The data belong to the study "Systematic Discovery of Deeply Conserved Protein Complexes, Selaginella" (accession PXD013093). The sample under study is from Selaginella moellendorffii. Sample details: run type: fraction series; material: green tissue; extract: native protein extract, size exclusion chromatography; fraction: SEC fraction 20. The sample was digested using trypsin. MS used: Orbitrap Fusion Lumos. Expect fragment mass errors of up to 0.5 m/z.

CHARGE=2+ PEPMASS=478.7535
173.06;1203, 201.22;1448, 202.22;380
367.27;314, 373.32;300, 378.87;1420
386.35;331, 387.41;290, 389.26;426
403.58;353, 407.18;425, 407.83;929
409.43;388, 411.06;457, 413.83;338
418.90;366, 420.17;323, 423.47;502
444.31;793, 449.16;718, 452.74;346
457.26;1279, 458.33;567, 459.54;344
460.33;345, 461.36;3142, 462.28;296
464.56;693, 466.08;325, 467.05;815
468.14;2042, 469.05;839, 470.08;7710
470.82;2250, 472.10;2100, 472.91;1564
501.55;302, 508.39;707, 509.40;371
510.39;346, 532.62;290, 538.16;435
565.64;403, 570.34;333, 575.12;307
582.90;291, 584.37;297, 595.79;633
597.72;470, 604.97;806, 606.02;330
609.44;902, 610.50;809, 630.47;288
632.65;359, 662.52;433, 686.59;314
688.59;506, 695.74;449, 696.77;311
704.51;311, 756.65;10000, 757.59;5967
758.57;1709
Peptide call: SIFTFWR
Match confidence: 65%
Alternatives: other 35%
Peak identities:
  201.22 b2
  378.87 y5(2+)
  470.08 precursor-H2O(2+)
  508.39 y3
  609.44 y4
  756.65 y5
  757.59 y5 13C